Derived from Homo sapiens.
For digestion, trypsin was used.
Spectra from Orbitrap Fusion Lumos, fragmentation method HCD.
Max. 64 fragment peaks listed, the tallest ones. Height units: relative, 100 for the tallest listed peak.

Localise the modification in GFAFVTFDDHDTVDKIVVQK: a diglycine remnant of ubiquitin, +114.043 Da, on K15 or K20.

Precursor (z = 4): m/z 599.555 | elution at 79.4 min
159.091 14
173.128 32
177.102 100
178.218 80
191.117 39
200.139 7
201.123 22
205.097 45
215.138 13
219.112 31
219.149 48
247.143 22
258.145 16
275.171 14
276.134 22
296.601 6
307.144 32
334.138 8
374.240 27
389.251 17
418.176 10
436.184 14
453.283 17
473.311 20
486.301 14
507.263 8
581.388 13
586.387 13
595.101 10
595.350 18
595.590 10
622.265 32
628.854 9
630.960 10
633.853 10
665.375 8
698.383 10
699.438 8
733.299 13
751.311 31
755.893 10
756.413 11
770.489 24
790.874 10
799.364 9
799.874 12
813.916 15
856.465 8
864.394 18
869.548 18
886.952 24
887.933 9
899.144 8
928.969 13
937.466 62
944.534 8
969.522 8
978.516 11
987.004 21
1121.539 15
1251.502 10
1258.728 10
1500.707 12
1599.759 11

The site is K15, that is, GFAFVTFDDHDTVDK[GG]IVVQK. Placement on K15 fits y2 at 275.171, y3 at 374.240 and y4 at 473.311; placement on K20 does not.

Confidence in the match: very strong
Peak labels:
mz,ion
177.102,a2
937.466,y15++
205.097,b2
374.240,y3
886.952,y14++
276.134,b3
987.004,y16++
473.311,y4
258.145,y2-NH3
275.171,y2
928.969,y15-NH3++
586.387,y5
698.383,y11++
755.893,y12++